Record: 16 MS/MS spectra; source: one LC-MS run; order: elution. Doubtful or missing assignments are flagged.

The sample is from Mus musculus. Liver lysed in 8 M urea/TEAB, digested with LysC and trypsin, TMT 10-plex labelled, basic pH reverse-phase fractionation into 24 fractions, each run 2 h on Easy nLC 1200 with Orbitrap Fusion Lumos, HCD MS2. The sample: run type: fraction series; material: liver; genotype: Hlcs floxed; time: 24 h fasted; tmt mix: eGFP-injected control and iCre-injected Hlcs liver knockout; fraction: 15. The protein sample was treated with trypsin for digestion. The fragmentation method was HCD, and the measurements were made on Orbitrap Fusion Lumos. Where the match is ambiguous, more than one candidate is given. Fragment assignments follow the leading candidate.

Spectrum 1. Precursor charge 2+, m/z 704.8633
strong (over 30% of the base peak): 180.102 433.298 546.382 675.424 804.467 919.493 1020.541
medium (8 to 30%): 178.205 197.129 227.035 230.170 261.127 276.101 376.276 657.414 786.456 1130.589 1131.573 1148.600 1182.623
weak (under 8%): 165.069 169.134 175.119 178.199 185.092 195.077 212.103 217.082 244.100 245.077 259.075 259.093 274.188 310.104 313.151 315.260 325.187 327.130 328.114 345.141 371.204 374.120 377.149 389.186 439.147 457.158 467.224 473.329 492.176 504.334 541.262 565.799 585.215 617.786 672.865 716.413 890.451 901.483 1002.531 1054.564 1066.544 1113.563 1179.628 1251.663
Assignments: 197.129 b2-CH4SO, 217.082 int(TD), 230.170 intact tag, 245.077 int(DE), 259.093 int(EE), 261.127 b2, 276.101 int(M(+15.99)Q), 325.187 b3-CH4SO, 327.130 int(QTD-H2O), 345.141 int(QTD), 374.120 int(DEE), 376.276 y1, 377.149 int(M(+15.99)QT), 389.186 b3, 433.298 y2, 492.176 int(M(+15.99)QTD), 541.262 b5-CH4SO, 546.382 y3, 565.799 y8-H2O 2+, 657.414 y4-H2O, 672.865 parent-CH4SO 2+, 675.424 y4, 786.456 y5-H2O, 804.467 y5, 901.483 y6-H2O, 919.493 y6, 1002.531 y7-H2O, 1020.541 y7, 1130.589 y8-H2O, 1131.573 y8-NH3, 1148.600 y8
Call: IM(+15.99)QTDEEIGK(+229.16)
Posterior probability: 0.99
Lower-ranked matches: none found
Cleavages seen: 8 of 9
Measured neutral mass: 1407.712 Da

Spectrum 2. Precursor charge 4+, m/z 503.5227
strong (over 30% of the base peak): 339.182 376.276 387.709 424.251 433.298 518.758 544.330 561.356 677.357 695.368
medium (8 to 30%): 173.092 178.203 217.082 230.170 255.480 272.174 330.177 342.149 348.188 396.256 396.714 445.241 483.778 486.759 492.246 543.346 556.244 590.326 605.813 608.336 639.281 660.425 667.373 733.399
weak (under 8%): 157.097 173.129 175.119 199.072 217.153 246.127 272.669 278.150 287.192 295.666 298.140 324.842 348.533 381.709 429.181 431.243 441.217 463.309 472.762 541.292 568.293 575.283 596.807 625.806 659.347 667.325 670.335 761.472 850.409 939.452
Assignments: 199.072 int(DT-H2O), 217.082 int(DT), 217.153 y2 2+, 230.170 intact tag, 272.669 y3-NH3 2+, 287.192 b1, 295.666 b4-H2O 2+, 339.182 b5-H2O 2+, 342.149 int(PPM(+15.99)), 348.188 b5 2+, 376.276 y1, 387.709 b6-H2O 2+, 396.256 a2, 396.714 b6 2+, 424.251 b2, 429.181 int(SPPM(+15.99)), 433.298 y2, 441.217 int(PPM(+15.99)V), 445.241 b7 2+, 518.758 b8 2+, 543.346 y3-H2O, 544.330 y3-NH3, 556.244 int(PPM(+15.99)VD), 561.356 y3, 568.293 b9 2+, 590.326 b4-H2O, 608.336 b4, 625.806 b10 2+, 660.425 y4, 667.325 b11-H2O 2+, 667.373 a5, 677.357 b5-H2O, 695.368 b5, 761.472 y5
Call: (+229.16)-GHPSSPPM(+15.99)VDTVQGK(+229.16)
Posterior probability: 0.99
Lower-ranked matches: none found
Cleavages seen: 13 of 14
Measured neutral mass: 2010.062 Da
Cleavage: one end was not made by the enzyme

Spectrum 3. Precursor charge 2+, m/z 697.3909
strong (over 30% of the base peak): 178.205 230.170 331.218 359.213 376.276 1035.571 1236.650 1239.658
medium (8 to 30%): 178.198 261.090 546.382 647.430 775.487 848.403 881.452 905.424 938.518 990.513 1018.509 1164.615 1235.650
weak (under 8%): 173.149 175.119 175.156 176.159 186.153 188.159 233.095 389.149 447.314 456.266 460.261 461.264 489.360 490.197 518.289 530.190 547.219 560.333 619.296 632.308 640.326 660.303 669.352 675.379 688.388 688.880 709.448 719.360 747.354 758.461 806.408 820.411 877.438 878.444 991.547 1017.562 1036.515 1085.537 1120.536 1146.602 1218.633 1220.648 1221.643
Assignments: 230.170 intact tag, 233.095 int(PM(+31.99)-CO), 261.090 int(PM(+31.99)), 331.218 a1, 359.213 b1, 376.276 y1, 389.149 int(PM(+31.99)Q), 456.266 b2, 489.360 y2, 490.197 int(PM(+31.99)QT), 518.289 y7 2+, 546.382 y3, 547.219 int(PM(+31.99)QTG), 619.296 b3, 647.430 y4, 660.303 int(PM(+31.99)QTGI), 688.388 parent-H2O 2+, 688.880 parent-NH3 2+, 719.360 a4, 747.354 b4, 758.461 y5-NH3, 775.487 y5, 820.411 a5, 848.403 b5, 905.424 b6, 938.518 y6, 990.513 a7, 1017.562 y7-H2O, 1018.509 b7, 1035.571 y7
Call: (+229.16)-EPM(+31.99)QTGIK(+229.16)
Posterior probability: 0.80
Lower-ranked matches: (+229.16)-EPM(+31.99)QTGLK(+229.16), 0.10
The I/L forms fit the peaks equally well.
Measured neutral mass: 1392.767 Da

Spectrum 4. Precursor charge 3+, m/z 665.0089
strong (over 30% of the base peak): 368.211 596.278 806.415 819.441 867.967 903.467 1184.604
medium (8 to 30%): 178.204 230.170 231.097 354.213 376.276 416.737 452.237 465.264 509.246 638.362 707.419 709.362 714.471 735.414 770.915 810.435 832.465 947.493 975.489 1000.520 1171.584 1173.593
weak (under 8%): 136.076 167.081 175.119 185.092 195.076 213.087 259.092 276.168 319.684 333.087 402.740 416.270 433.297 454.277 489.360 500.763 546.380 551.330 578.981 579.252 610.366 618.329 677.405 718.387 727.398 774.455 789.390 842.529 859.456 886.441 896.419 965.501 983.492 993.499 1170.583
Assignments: no assignments
Call: no peptide assigned
Measured neutral mass: 1992.005 Da

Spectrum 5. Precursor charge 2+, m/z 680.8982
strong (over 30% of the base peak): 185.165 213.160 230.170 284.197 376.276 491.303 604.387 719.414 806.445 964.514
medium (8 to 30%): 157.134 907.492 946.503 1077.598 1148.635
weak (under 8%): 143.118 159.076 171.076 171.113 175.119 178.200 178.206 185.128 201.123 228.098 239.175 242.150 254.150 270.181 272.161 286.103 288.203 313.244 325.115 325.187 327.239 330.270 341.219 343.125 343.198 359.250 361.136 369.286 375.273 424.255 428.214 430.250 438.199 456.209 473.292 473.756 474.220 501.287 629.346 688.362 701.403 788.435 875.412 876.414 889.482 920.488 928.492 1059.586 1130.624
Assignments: 143.118 int(VA-CO), 157.134 int(AI-CO), 159.076 int(GT), 171.113 int(VA), 185.128 int(AI), 185.165 a2, 213.160 b2, 230.170 intact tag, 242.150 int(AIG), 254.150 int(IGT-H2O), 272.161 int(IGT), 284.197 b3, 341.219 int(VAIG), 343.198 int(AIGT), 359.250 y1-NH3, 361.136 int(GTSD), 376.276 y1, 473.292 y2-H2O, 473.756 y7-H2O 2+, 491.303 y2, 604.387 y3, 701.403 y4-H2O, 719.414 y4, 788.435 y5-H2O, 806.445 y5, 889.482 y6-H2O, 907.492 y6, 946.503 y7-H2O, 964.514 y7, 1059.586 y8-H2O, 1077.598 y8, 1130.624 y9-H2O, 1148.635 y9
Call: IVAIGTSDLDK(+229.16)
Posterior probability: 0.99
Lower-ranked matches: none found
Cleavages seen: 9 of 10
Measured neutral mass: 1359.782 Da

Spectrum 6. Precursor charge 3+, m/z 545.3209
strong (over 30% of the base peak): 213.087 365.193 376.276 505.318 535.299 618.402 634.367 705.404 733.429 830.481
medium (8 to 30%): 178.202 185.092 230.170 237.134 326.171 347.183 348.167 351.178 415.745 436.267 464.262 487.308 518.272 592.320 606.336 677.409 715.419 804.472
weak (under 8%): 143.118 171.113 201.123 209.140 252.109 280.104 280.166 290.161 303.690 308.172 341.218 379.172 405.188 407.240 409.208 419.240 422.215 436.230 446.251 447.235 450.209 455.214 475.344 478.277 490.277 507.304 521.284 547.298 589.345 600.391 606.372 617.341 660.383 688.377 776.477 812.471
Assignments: 143.118 int(VA-CO), 171.113 int(VA), 185.092 int(PD-CO), 209.140 int(HV-CO), 213.087 int(PD), 230.170 intact tag, 237.134 int(HV), 252.109 int(NH), 308.172 int(HVA), 326.171 int(PDL), 341.218 int(VAVA), 347.183 b3-H2O, 348.167 b3-NH3, 351.178 int(NHV), 365.193 b3, 376.276 y1, 407.240 int(HVAV), 415.745 y5 2+, 422.215 int(NHVA), 436.267 a4, 446.251 b4-H2O, 447.235 b4-NH3, 455.214 int(PDLE), 464.262 b4, 487.308 y2-H2O, 505.318 y2, 507.304 a5, 518.272 b5-NH3, 535.299 b5, 600.391 y3-H2O, 606.372 a6, 617.341 b6-NH3, 618.402 y3, 634.367 b6, 677.409 a7, 688.377 b7-NH3, 705.404 b7, 715.419 y4-H2O, 733.429 y4, 776.477 a8, 804.472 b8, 812.471 y5-H2O, 830.481 y5
Call: LNHVAVAVPDLEK(+229.16)
Posterior probability: 0.99
Lower-ranked matches: none found
Cleavages seen: 10 of 12
Measured neutral mass: 1632.941 Da

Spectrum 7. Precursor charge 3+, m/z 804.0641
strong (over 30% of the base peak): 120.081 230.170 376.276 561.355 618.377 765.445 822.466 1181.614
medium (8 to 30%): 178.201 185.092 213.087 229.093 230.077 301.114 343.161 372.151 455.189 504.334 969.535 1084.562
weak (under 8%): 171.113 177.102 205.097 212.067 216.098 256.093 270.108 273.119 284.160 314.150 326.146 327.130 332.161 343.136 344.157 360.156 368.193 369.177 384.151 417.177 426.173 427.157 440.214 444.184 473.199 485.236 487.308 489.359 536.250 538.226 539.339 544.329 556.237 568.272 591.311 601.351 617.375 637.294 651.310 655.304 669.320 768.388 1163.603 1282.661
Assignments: 120.081 imm(F), 171.113 b2, 177.102 int(FG-CO), 185.092 int(PD-CO), 205.097 int(FG), 213.087 int(PD), 216.098 int(NT), 229.093 int(NN), 230.077 int(GGD), 230.170 intact tag, 301.114 int(GGDA), 343.136 int(NNN), 343.161 b4, 360.156 int(PDF), 376.276 y1, 417.177 int(PDFG), 444.184 int(NNNT), 485.236 b6, 487.308 y2-NH3, 504.334 y2, 544.329 y3-NH3, 561.355 y3, 568.272 b7-H2O, 591.311 y9 2+, 601.351 y4-NH3, 618.377 y4, 669.320 b8-H2O, 765.445 y5, 768.388 b9-H2O, 822.466 y6, 969.535 y7, 1084.562 y8, 1163.603 y9-H2O, 1181.614 y9, 1282.661 y10
Call: IGGDAATTVNNNTPDFGFGGQK(+229.16)
Posterior probability: 0.99
Lower-ranked matches: none found
Cleavages seen: 13 of 21
Measured neutral mass: 2409.170 Da

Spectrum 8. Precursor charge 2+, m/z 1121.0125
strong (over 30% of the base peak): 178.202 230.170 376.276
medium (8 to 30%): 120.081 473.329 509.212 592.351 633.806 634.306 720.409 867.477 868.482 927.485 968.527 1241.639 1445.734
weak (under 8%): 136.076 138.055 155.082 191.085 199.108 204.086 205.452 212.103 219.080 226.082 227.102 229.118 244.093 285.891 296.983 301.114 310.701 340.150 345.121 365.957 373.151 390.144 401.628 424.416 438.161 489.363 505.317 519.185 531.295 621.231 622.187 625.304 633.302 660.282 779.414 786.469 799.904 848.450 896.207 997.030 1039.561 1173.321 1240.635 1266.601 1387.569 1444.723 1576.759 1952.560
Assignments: 120.081 imm(F), 155.082 b2-CH4SO, 191.085 a2, 212.103 b3-CH4SO, 219.080 b2, 230.170 intact tag, 301.114 int(GNE), 376.276 y1, 390.144 b4, 505.317 y2, 519.185 b5, 592.351 y3, 720.409 y4, 867.477 y5, 868.482 y5 isotope, 968.527 y6, 1039.561 y7, 1240.635 y9, 1241.639 y9 isotope, 1444.723 y11, 1445.734 y11 isotope
Call: M(+15.99)AGNEFMGFSNATFQSEK(+229.16)
Posterior probability: 0.99
Lower-ranked matches: none found
Cleavages seen: 12 of 17
Measured neutral mass: 2240.010 Da

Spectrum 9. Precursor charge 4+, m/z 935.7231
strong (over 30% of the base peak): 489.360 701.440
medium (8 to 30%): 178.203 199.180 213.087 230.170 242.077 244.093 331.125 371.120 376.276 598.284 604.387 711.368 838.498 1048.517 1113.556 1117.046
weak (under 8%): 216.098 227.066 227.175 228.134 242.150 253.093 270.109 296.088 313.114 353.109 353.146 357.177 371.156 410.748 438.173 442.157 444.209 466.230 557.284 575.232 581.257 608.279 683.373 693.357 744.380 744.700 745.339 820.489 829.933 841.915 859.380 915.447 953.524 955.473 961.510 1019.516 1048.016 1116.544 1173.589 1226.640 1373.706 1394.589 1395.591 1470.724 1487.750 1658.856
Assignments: 199.180 a2, 213.087 int(PD), 216.098 int(SGA), 227.175 b2, 228.134 int(LN), 230.170 intact tag, 242.150 int(LQ), 244.093 int(QD), 253.093 int(HD), 270.109 int(PDG), 313.114 int(QDS-H2O), 331.125 int(QDS), 357.177 int(LQD), 371.156 int(PDGT), 376.276 y1, 410.748 y5-H2O 2+, 438.173 int(GQHD), 444.209 int(LQDS), 489.360 y2, 598.284 int(PDGTLN), 604.387 y3, 701.440 y4, 744.380 y10 2+, 744.700 y17 3+, 820.489 y5-H2O, 838.498 y5, 953.524 y6, 955.473 y14 2+, 1048.016 y16 2+, 1048.517 y16 2+ isotope, 1113.556 y7, 1116.544 y17 2+, 1117.046 y17 2+ isotope, 1226.640 y8, 1373.706 y9, 1470.724 y10-NH3, 1487.750 y10
Call: LLQDSGAPDGTLNIIHGQHDAVNFIC(+57.02)DHPDIK(+229.16)
Posterior probability: 0.98
Lower-ranked matches: none found
Cleavages seen: 14 of 31
Measured neutral mass: 3738.863 Da

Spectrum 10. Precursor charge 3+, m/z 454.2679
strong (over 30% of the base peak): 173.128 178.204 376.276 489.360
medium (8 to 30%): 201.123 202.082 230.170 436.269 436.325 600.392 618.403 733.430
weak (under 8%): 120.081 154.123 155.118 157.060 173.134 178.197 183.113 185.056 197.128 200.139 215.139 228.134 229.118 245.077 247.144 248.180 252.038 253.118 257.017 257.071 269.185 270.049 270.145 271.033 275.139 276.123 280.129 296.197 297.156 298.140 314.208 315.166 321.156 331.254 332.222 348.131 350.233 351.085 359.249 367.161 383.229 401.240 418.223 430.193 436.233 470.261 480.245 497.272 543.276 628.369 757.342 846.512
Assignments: 173.128 a2, 183.113 b2-H2O, 200.139 int(NL-CO), 201.123 b2, 202.082 int(SN), 228.134 int(NL), 229.118 int(LD), 230.170 intact tag, 245.077 int(DE), 296.197 b3-H2O, 297.156 int(LSN-H2O), 314.208 b3, 315.166 int(LSN), 359.249 y1-NH3, 376.276 y1, 383.229 b4-H2O, 401.240 b4, 430.193 int(SNLD), 489.360 y2, 497.272 b5-H2O, 600.392 y3-H2O, 618.403 y3, 628.369 b6, 733.430 y4, 846.512 y5
Call: SLLSNLDEIK(+229.16)
Posterior probability: 0.99
Lower-ranked matches: none found
Cleavages seen: 8 of 9
Measured neutral mass: 1359.782 Da

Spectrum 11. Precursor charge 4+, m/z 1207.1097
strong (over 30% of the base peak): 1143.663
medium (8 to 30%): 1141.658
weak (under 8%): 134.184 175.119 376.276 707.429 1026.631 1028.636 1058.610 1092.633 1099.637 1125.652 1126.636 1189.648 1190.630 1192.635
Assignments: 376.276 y1, 1190.630 y17-NH3 2+
Call: (+229.16)-LQAYLEDHAEEEANEEDVLGDETEEEEPK(+229.16)PIELPVK(+229.16) picked at isotope +1
Posterior probability: 0.60
Lower-ranked matches: (+229.16)-AAQIFDYNEIPNFPQSTVQGHAGRLVFGLLNGRSC(+57.02)VM(+15.99)MQGR picked at isotope +1, 0.10
The evidence is split between these peptides.
Measured neutral mass: 4824.410 Da (M+1 peak)

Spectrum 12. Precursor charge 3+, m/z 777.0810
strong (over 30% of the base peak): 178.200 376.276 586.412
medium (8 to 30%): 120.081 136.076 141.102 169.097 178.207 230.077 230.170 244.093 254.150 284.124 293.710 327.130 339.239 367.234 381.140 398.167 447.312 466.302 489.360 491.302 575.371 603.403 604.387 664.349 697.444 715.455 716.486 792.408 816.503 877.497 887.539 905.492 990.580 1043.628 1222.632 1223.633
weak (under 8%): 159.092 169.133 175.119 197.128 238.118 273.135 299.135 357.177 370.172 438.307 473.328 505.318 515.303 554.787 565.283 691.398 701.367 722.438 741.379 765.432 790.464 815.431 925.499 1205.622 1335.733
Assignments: 136.076 imm(Y), 141.102 int(PA-CO), 169.097 int(PA), 169.133 int(PV-CO), 197.128 int(PV), 230.077 b2, 230.170 intact tag, 254.150 int(PVG), 293.710 y3 2+, 299.135 a3, 327.130 b3, 357.177 int(EGVA), 367.234 int(PVGL), 370.172 a4, 376.276 y1, 381.140 b4-NH3, 398.167 b4, 466.302 int(PVGLV), 489.360 y2, 586.412 y3, 697.444 y4-H2O, 715.455 y4, 816.503 y5, 887.539 y6, 1043.628 y8, 1335.733 y10
Call: DNPAMPVGLVYEGVATEPLK(+229.16)
Posterior probability: 0.99
Lower-ranked matches: none found
Cleavages seen: 11 of 19
Measured neutral mass: 2328.221 Da

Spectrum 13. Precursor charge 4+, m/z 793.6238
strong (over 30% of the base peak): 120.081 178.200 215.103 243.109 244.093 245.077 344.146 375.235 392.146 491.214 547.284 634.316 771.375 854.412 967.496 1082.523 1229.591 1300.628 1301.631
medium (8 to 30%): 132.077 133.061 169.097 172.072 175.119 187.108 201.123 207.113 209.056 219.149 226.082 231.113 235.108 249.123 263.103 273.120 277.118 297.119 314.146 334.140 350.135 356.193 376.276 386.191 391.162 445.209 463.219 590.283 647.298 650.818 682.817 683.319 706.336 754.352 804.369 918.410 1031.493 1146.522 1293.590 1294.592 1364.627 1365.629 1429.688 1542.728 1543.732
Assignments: 120.081 imm(F), 172.072 int(GN), 175.119 y1, 187.108 a2, 201.123 int(VT), 207.113 int(SF-CO), 215.103 b2, 235.108 int(SF), 243.109 int(NQ), 244.093 int(DQ), 245.077 int(DE), 249.123 int(EF-CO), 263.103 int(FD), 273.120 int(TGN), 277.118 int(EF), 314.146 int(NQA), 334.140 int(AFD), 344.146 b3, 350.135 int(SFD), 356.193 int(QIN), 375.235 y3, 386.191 y7 2+, 391.162 int(FDQ), 392.146 int(DEF), 463.219 a4, 491.214 b4, 547.284 y5, 590.283 b5, 634.316 y6, 647.298 y11 2+, 650.818 y12-CH4SO 2+, 682.817 y12 2+, 683.319 y12 2+ isotope, 754.352 y7-NH3, 771.375 y7, 854.412 y8-CH4SO, 918.410 y8, 967.496 y9-CH4SO, 1031.493 y9, 1082.523 y10-CH4SO, 1146.522 y10, 1229.591 y11-CH4SO, 1293.590 y11, 1294.592 y11 isotope, 1300.628 y12-CH4SO, 1301.631 y12-CH4SO isotope, 1364.627 y12, 1365.629 y12 isotope, 1542.728 y14-CH4SO, 1543.732 y14-CH4SO isotope
Call: VDEFVTGNLSFDQINQAFDLM(+15.99)HSGDSIR
Posterior probability: 0.99
Lower-ranked matches: none found
Cleavages seen: 14 of 27
Measured neutral mass: 3170.466 Da

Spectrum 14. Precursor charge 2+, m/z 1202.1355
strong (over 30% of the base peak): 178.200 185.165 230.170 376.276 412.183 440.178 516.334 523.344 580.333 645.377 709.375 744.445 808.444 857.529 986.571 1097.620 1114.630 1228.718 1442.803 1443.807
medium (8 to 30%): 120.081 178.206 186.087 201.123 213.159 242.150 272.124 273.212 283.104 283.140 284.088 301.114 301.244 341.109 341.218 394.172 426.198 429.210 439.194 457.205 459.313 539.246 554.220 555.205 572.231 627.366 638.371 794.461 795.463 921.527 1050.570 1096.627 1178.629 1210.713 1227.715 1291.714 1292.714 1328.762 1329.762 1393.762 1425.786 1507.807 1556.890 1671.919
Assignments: 185.165 a2, 213.159 b2, 230.170 intact tag, 341.218 b3, 376.276 y1, 459.313 y2-CH4SO, 516.334 y3-CH4SO, 580.333 y3, 645.377 y4-CH4SO, 709.375 y4, 744.445 y5-CH4SO, 808.444 y5, 857.529 y6-CH4SO, 921.527 y6, 986.571 y7-CH4SO, 1050.570 y7, 1114.630 y8-CH4SO, 1178.629 y8, 1227.715 y9-CH4SO, 1228.718 y9-CH4SO isotope, 1291.714 y9, 1292.714 y9 isotope, 1328.762 y10-CH4SO, 1329.762 y10-CH4SO isotope, 1442.803 y11-CH4SO, 1443.807 y11-CH4SO isotope
Call: VIQGDGVDINTLQEIVEGM(+15.99)K(+229.16)
Posterior probability: 0.99
Lower-ranked matches: none found
Cleavages seen: 10 of 19
Measured neutral mass: 2402.256 Da

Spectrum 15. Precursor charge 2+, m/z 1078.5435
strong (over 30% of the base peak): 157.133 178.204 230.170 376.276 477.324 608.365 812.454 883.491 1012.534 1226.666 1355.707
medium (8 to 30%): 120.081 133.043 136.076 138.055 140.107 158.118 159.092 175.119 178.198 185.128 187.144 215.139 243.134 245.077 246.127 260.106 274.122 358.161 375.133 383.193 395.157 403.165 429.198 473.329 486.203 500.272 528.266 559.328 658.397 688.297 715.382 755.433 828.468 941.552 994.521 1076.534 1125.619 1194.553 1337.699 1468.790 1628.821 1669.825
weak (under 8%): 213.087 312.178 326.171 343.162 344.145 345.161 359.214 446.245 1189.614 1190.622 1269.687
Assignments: 120.081 imm(F), 133.043 imm(C(cam)), 157.133 a2, 185.128 b2, 187.144 int(TI-CO), 215.139 int(TI), 230.170 intact tag, 243.134 int(LE), 245.077 int(ED), 246.127 int(C(+57.02)I-CO), 260.106 int(VC(+57.02)), 274.122 int(C(+57.02)I), 344.145 int(EDV), 358.161 int(LED), 375.133 int(DVC(+57.02)), 376.276 y1, 403.165 int(C(+57.02)IE), 429.198 b4, 477.324 y2, 500.272 a5, 528.266 b5, 608.365 y3, 688.297 b6, 755.433 y4, 812.454 y5, 883.491 y6, 994.521 y7-H2O, 1012.534 y7, 1125.619 y8, 1226.666 y9, 1337.699 y10-H2O, 1355.707 y10, 1468.790 y11, 1628.821 y12
Call: ALEDVC(+57.02)IETIEAGFMTK(+229.16)
Posterior probability: 0.99
Lower-ranked matches: none found
Cleavages seen: 14 of 16
Measured neutral mass: 2155.072 Da

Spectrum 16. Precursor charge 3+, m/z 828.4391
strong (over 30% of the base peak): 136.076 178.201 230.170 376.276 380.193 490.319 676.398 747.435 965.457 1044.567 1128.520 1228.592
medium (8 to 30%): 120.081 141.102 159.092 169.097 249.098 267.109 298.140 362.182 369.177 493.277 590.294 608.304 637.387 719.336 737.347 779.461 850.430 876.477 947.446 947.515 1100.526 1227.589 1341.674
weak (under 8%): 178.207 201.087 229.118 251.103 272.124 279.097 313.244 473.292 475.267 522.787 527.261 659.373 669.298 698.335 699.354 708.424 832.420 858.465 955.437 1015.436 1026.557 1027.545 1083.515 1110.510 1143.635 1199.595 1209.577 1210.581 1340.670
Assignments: 136.076 imm(Y), 141.102 int(PA-CO), 159.092 imm(W), 169.097 int(PA), 201.087 int(AE), 229.118 int(ID), 230.170 intact tag, 249.098 b2-H2O, 251.103 int(DY-CO), 267.109 b2, 272.124 int(AEA), 279.097 int(DY), 298.140 int(PAE), 362.182 b3-H2O, 369.177 b6 2+, 376.276 y1, 380.193 b3, 473.292 y2-NH3, 475.267 b4-H2O, 490.319 y2, 493.277 b4, 522.787 y7 2+, 590.294 b5-H2O, 608.304 b5, 659.373 y3-NH3, 669.298 int(PAEAWN), 676.398 y3, 719.336 b6-H2O, 737.347 b6, 747.435 y4, 832.420 b7-H2O, 850.430 b7, 858.465 y5-H2O, 876.477 y5, 947.446 b8-H2O, 947.515 y6, 965.457 b8, 1026.557 y7-H2O, 1027.545 y7-NH3, 1044.567 y7, 1100.526 a9, 1110.510 b9-H2O, 1128.520 b9, 1143.635 y8, 1199.595 a10, 1209.577 b10-H2O, 1210.581 b10-H2O isotope, 1227.589 b10, 1228.592 b10 isotope, 1340.670 b11, 1341.674 b11 isotope
Call: EHLIDELDYVLVPAEAWNK(+229.16)
Posterior probability: 0.99
Lower-ranked matches: none found
Cleavages seen: 17 of 18
Measured neutral mass: 2482.295 Da